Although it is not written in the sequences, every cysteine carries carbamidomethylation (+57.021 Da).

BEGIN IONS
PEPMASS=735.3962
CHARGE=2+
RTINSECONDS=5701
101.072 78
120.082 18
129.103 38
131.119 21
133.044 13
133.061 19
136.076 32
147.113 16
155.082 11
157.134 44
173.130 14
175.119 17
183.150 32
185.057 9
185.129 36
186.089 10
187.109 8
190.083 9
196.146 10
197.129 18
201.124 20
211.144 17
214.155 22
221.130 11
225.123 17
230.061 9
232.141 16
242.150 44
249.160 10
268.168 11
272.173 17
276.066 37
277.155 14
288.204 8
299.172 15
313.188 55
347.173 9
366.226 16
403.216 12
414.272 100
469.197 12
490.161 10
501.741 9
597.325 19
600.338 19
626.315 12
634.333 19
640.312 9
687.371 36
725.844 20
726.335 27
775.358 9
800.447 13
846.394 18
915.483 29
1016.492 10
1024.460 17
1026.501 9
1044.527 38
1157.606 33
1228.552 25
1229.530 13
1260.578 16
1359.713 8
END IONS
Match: ALQLEDLSGEPGLK - 99%
Molecular formula: C64H108N16O23
Precursor error: +0.4 ppm
Explained intensity: 42%
Bond coverage: 9 of 13
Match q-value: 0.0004
Source protein: Translation elongation factor EF1B beta/delta subunit guanine nucleotide exchange domain-containing protein (MARPO_0064s0033, A0A2R6WR75)
Protein positions: 2-15
Protein's organism: Marchantia polymorpha
Precursor neutral mass: 1468.778 Da
Residues whose order the peaks leave open: A1-L2, G9-E10, P11-L13
Interpreted peaks: 101.07 [Q immonium] | 129.10 [y1-H2O] | 147.11 [y1] | 157.13 [a2] | 185.13 [b2] | 268.17 [internal PGL] | 313.19 [b3] | 414.27 [y4] | 600.34 [y6] | 634.33 [y12-H2O^2] | 687.37 [y7] | 800.45 [y8] | 915.48 [y9] | 1044.53 [y10] | 1157.61 [y11]

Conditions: Species: Marchantia polymorpha. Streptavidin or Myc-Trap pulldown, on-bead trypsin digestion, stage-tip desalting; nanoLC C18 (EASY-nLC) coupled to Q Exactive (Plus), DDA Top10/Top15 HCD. Digested with trypsin. Instrument: Q Exactive (fragmentation by HCD).